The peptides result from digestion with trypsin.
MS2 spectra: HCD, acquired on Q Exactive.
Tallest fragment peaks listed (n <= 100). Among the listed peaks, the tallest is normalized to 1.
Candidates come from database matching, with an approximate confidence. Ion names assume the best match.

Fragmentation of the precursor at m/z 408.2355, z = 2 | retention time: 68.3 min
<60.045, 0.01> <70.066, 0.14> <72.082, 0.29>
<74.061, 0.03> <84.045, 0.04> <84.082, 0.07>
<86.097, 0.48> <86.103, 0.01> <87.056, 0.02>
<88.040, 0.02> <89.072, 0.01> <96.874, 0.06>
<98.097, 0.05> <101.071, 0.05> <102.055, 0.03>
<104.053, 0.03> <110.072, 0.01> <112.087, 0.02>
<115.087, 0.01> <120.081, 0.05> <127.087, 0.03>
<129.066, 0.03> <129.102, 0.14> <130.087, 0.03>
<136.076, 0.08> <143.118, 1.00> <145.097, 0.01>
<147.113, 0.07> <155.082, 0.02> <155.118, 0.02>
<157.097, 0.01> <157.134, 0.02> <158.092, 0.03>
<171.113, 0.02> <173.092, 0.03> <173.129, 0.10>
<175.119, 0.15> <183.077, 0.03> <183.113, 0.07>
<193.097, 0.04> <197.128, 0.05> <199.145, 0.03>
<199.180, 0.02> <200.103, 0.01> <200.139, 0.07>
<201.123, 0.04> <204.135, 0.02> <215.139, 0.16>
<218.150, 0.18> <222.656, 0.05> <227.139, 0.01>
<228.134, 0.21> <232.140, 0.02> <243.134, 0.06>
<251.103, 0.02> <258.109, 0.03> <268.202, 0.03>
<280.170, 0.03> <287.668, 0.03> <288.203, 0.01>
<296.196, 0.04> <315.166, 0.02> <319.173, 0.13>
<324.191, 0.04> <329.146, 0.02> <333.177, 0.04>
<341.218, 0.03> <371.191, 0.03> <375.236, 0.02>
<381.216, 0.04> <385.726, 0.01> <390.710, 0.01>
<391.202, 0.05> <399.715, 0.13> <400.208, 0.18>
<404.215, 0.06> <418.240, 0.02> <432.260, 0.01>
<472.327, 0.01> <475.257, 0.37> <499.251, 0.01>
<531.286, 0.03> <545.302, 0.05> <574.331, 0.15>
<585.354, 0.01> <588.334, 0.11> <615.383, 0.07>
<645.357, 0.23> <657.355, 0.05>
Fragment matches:
147.11  y1+ +K
218.15  y2+ +A
333.18  y3+ +D
404.22  y4+ +A
588.33  y6+ +IA
645.36  y7+ +G
171.11  b1+ +(+57.02)-L
228.13  b2+ +G
341.22  b3+ +I
129.10  y1-H2O+
130.09  y1-NH3+
201.12  y2-NH3+
315.17  y3-H2O+
143.12  a1+
200.14  a2+
258.11  int. AAD
329.15  int. AADA
371.19  int. IAAD
84.08  Imm-K-NH3
86.10  Imm-L/I
88.04  Imm-D
ID: (+57.02)-LGIAADAK
Certainty: probable
Modified residues: carbamidomethylation on the N-terminus
Molecular formula: C35H62N10O12
Monoisotopic mass: 814.4549 Da
Error: +1.9 ppm
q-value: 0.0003
Residues whose order the peaks leave open: none